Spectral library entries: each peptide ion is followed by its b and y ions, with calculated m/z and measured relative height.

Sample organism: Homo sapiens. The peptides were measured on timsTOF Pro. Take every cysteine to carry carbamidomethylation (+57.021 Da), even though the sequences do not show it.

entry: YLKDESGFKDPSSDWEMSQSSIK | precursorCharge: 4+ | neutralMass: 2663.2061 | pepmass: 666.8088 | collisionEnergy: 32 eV
peak	mz	height [%]	annotation
1	260.197	22	y2
2	277.155	26	b2
3	347.229	28	y3
4	390.700	16	y7++
5	405.250	42	b3
6	434.261	22	y4
7	520.277	26	b4
8	562.320	22	y5
9	592.285	16	b10++
10	649.319	13	b5
11	649.352	100	y6
12	684.328	26	b12++
13	736.351	23	b6
14	780.392	33	y7
15	785.357	42	b14++
16	878.397	23	b15++
17	909.435	13	y8
18	940.441	6	b8
19	942.918	13	b16++
20	1051.954	22	b18++
21	1068.536	6	b9
22	1095.514	13	y9
23	1183.563	12	b10
24	1210.541	11	y10

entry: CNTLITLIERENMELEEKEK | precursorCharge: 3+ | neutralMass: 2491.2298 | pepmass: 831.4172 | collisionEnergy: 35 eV
peak	mz	height [%]	annotation
1	275.081	93	b2
2	376.129	55	b3
3	489.213	47	b4
4	533.293	45	y4
5	602.297	33	b5
6	662.336	31	y5
7	703.344	55	b6
8	775.420	36	y6
9	782.370	73	y12++
10	816.428	56	b7
11	838.912	58	y13++
12	895.454	54	y14++
13	904.462	33	y7
14	929.512	37	b8
15	945.977	88	y15++
16	1002.520	100	y16++
17	1059.062	28	y17++
18	1109.585	56	y18++
19	1166.607	20	y19++

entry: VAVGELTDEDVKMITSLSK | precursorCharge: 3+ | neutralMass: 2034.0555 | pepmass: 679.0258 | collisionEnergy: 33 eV
peak	mz	height [%]	annotation
1	324.700	7	y6++
2	434.261	62	y4
3	456.245	48	b5
4	535.309	58	y5
5	648.393	26	y6
6	683.350	63	y12++
7	733.874	21	y13++
8	779.433	39	y7
9	790.416	49	y14++
10	801.408	26	b15++
11	854.937	78	y15++
12	883.448	100	y16++
13	907.528	77	y8
14	932.982	87	y17++
15	968.501	70	y18++
16	1006.597	23	y9
17	1121.623	54	y10